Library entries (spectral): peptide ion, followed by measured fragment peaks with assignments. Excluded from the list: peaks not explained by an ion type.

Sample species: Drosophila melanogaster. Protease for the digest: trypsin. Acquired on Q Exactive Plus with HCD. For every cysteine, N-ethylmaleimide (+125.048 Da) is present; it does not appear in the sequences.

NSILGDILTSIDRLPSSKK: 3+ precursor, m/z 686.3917
<pre>
147.113[6] y1
173.129[24] internal SI-CO
174.087[14] a2
184.072[6] b2-H2O
199.181[6] internal IL-CO
201.124[14] internal SI
202.082[24] b2
227.176[4] internal IL
286.140[8] internal LGD
287.171[5] a3
297.156[21] b3-H2O
298.140[7] b3-NH3
315.166[35] b3
371.229[4] internal SILG
399.224[5] internal ILGD
428.251[4] b4
546.325[7] y5
616.355[5] y11²⁺
672.896[9] y12²⁺
729.439[14] y13²⁺
786.952[10] y14²⁺
806.458[5] y15-H2O²⁺
815.461[81] y15²⁺
863.001[5] y16-H2O²⁺
872.004[100] y16²⁺
928.547[30] y17²⁺
1130.655[4] y10
1231.701[7] y11
1344.784[4] y12
</pre>
Estimated confidence: very strong